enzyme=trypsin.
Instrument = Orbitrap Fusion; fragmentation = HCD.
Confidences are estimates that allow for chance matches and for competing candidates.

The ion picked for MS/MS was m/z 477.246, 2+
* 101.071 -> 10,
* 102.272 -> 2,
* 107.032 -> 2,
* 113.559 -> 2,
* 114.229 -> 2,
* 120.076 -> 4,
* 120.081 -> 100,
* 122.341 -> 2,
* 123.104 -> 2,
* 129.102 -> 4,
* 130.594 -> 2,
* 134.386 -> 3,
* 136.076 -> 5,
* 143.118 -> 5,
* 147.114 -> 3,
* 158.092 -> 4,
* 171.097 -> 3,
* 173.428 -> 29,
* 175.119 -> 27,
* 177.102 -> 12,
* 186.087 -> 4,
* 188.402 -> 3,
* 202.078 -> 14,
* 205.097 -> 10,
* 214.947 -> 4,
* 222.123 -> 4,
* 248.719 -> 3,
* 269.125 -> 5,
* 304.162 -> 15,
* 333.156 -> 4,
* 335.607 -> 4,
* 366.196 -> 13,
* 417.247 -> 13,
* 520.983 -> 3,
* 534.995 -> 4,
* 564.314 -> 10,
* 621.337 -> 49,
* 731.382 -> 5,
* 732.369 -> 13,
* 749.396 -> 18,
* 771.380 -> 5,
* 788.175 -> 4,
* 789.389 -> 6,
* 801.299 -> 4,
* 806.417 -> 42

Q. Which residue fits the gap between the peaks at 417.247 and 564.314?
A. Delta = 147.067; match: phenylalanine (F) (residue mass 147.068).

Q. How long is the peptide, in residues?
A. 8 residues in total.

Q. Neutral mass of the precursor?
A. The calculation (m/z − 1.00728) × 2 returns 952.477 Da.

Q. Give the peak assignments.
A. 120.081 imm(F), 621.337 y5, 806.417 y7, 175.119 y1, 749.396 y6, 304.162 y2, 417.247 y3, 366.196 y6-H2O 2+, 732.369 y6-NH3, 177.102 a2, 205.097 b2, 564.314 y4, 101.071 imm(Q), 789.389 y7-NH3, 731.382 y6-H2O, 158.092 y1-NH3, 333.156 b3, 186.087 int. GQ

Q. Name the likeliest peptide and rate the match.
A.
  FGQGFLER, 0.99

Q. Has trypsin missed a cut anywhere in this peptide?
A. None present.

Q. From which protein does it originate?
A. Cardiomyopathy-associated protein 5 isoform X1 (LOC106590279, A0ABM3DZ37, Salmo salar), residues 654 to 661; it is shared, with other genes numbering 1.

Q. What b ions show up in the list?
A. b2 and b3.

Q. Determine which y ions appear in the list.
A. y1, y2, y3, y4, y5, y6 and y7.